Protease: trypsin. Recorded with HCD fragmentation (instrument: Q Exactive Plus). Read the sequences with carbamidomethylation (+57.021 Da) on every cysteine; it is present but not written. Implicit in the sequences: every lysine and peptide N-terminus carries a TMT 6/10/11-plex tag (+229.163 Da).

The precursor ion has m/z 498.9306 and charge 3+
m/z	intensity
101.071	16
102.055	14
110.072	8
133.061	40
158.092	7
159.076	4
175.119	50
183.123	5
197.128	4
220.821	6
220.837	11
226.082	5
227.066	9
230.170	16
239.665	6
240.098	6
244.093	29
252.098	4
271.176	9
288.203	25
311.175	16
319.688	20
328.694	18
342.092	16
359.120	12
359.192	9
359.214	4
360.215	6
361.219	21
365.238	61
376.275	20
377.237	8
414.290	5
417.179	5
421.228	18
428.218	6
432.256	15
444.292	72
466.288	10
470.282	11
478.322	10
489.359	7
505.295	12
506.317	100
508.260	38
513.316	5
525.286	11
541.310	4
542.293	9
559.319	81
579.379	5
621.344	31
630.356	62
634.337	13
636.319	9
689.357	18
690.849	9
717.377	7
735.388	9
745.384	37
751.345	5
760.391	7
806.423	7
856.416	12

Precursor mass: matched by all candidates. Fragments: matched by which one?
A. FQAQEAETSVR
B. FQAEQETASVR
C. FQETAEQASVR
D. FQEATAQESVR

C (FQETAEQASVR). b and y ions that find a matching peak: 4 for A, 5 for B, 10 for C and 7 for D.

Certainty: 99%
What each peak is:
175.119 → y1 +R
361.219 → y3 +SV
432.256 → y4 +A
689.357 → y6 +EQ
760.391 → y7 +A
377.237 → b1 +F
505.295 → b2 +Q
634.337 → b3 +E
735.388 → b4 +T
806.423 → b5 +A
158.092 → y1-17
717.377 → b4-18
101.071 → imm. Q
102.055 → imm. E
230.170 → intact tag